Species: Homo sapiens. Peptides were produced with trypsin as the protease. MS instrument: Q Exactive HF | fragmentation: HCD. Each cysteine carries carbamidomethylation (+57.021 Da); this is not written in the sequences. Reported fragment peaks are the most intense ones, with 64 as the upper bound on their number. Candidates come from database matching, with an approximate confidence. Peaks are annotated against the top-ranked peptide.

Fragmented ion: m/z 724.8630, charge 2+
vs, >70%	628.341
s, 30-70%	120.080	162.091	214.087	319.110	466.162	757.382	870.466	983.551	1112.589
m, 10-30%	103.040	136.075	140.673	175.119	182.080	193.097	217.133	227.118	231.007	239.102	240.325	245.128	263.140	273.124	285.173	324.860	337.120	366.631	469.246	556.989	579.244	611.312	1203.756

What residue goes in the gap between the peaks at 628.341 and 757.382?
Gap of 129.041 observed, consistent with residue mass 129.043 for glutamate (E).

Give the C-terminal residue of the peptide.
R = arginine.

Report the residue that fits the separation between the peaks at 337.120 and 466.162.
Taking the difference yields 129.042, in agreement with glutamate (E), residue mass 129.043.

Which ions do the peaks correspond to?
F immonium (120.080), a1+ (162.091), y1+ (175.119), b2-CH4SO+ (273.124), b2-H2O+ (319.110), b2+ (337.120), b3+ (466.162), b4+ (579.244), y5-NH3+ (611.312), y5+ (628.341), y6+ (757.382), y7+ (870.466), y8+ (983.551), y9+ (1112.589)

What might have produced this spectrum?
(ac)-FM(ox)ELLEPLNER (highly likely)

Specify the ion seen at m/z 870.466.
For m/z 870.466, the assignment is y7+: the last 7 residues (LEPLNER), charge 1+.

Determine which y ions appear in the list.
y1, y5, y6, y7, y8 and y9.

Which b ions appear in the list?
b2, b3 and b4.